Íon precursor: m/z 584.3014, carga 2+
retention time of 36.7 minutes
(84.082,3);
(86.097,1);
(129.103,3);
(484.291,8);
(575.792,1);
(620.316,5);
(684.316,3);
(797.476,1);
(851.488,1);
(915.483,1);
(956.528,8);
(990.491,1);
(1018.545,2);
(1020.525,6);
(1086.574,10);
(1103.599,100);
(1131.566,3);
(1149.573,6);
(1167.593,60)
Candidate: RVLDQM(ox)RSF
Assignment confidence: 90%
Modified residues: oxidation on M6 | Elemental formula: C49H82N16O15S | Bond coverage: 2 of 8 | From protein: Alpha-N-acetylglucosaminidase (NAGLU, P54802) | Species: Homo sapiens | Precursor neutral mass: 1166.588 Da | Residues whose order the peaks leave open: R1-D4, Q5-R7, S8-F9
Assignments: 86.10 [imm. L/I], 484.29 [b4], 575.79 [parent-17^2], 620.32 [y5-64], 684.32 [y5], 851.49 [b7-64], 915.48 [b7], 1167.59 [parent]

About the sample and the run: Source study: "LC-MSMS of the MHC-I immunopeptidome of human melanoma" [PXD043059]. This sample is of Homo sapiens origin. Experimental condition: extract: MHC class I immunoprecipitated peptides. No protease digestion was performed before the peptides were measured. Measured on orbitrap.